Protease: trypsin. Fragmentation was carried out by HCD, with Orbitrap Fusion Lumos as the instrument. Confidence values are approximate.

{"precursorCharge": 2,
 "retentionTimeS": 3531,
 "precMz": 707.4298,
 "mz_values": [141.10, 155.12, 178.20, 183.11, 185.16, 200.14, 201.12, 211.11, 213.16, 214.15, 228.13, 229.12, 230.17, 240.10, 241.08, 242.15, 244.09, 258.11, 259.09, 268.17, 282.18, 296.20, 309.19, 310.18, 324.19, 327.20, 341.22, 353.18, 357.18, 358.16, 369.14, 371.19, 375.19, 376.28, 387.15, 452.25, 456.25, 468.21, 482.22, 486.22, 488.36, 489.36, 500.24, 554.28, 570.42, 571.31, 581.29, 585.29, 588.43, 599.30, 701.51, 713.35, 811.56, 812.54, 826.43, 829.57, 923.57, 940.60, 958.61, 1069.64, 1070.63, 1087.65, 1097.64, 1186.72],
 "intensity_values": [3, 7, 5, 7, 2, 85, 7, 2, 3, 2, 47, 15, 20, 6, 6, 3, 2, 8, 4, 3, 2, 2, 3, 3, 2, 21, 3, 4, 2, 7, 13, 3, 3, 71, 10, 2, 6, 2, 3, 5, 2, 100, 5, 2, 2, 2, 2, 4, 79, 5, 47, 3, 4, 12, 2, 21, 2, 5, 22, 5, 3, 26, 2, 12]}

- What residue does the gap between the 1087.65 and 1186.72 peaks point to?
  The match is valine (V): gap 99.07, residue mass 99.07.

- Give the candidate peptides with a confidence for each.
  NIVEEQLVLK[TMT6plex]
Estimated confidence: 99%

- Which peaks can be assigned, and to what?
  y2 489.36 | a2 200.14 | y3 588.43 | y1 376.28 | b2 228.13 | y4 701.51 | y7 1087.65 | y6 958.61 | y5 829.57 | b3 327.20 | intact tag 230.17 | internal-VE 229.12 | internal-EEQ-H2O 369.14 | y8 1186.72 | y5-NH3 812.54 | internal-EEQ 387.15 | internal-EQ 258.11 | internal-VEE 358.16 | internal-VE-CO 201.12 | internal-EE-H2O 241.08 | b4 456.25 | internal-EQ-H2O 240.10 | y6-H2O 940.60 | y7-H2O 1069.64 | internal-VEEQ 486.22 | internal-EEQL 500.24 | b5 585.29 | internal-EQL-H2O 353.18 | internal-EE 259.09 | internal-EQL 371.19 | internal-QLV 341.22 | b3-NH3 310.18 | b3-H2O 309.19 | internal-IV 213.16 | b6 713.35 | internal-QL 242.15 | y7-NH3 1070.63 | b7 826.43 | internal-IV-CO 185.16 | b2-NH3 211.11 | y3-H2O 570.42 | internal-QL-CO 214.15

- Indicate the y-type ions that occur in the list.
  y1, y2, y3, y4, y5, y6, y7 and y8.

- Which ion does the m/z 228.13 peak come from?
  It is b2 at m/z 228.13: the first 2 residues (NI), charge 1+.